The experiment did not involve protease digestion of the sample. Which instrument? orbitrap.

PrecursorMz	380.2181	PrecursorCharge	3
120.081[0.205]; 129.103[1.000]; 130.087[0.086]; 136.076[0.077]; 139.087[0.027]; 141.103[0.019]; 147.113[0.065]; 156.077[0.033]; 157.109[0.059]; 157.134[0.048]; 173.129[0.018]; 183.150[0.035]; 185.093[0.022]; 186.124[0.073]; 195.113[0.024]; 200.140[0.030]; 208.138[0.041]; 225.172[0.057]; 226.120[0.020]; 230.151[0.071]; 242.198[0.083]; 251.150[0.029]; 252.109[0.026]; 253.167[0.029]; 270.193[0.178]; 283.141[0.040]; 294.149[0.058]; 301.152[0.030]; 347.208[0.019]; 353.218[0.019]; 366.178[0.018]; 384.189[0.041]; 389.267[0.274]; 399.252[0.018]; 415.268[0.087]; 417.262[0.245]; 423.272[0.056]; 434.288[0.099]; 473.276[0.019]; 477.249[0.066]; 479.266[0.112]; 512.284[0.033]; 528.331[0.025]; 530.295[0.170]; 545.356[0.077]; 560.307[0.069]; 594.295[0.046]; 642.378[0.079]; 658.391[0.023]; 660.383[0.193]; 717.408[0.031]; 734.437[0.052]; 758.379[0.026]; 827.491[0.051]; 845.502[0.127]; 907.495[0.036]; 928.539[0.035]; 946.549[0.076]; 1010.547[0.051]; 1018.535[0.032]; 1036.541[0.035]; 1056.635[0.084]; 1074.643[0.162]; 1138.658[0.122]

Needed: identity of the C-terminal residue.
Lysine, i.e. K.

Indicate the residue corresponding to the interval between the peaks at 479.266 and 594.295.
The gap amounts to 115.029; the matching residue is aspartate (D) at residue mass 115.027.

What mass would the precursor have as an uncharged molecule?
Subtract 1.00728 from the m/z and multiply the result by 3: 1137.632 Da.

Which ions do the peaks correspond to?
- 129.103: y(1)-18
- 389.267: a(3)
- 417.262: b(3)
- 120.081: imm(F)
- 660.383: b(5)
- 270.193: b(2)
- 530.295: y(5)-64
- 845.502: b(7)
- 479.266: y(4)
- 415.268: y(4)-64
- 130.087: y(1)-17
- 242.198: a(2)
- 642.378: b(5)-18
- 545.356: b(4)
- 230.151: y(2)-64
- 147.113: y(1)
- 294.149: y(2)
- 827.491: b(7)-18
- 594.295: y(5)
- 928.539: b(8)-64
- 717.408: b(6)
- 301.152: internal KDG
- 253.167: b(2)-17
- 528.331: b(4)-17
- 658.391: y(6)-64
- 399.252: b(3)-18

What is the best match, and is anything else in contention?
RLFKDGKM(+15.99)K 0.99

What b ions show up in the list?
b2, b3, b4, b5, b6 and b7.

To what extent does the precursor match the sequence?
Referenced to the computed m/z of 380.2182, the error is -0.3 ppm.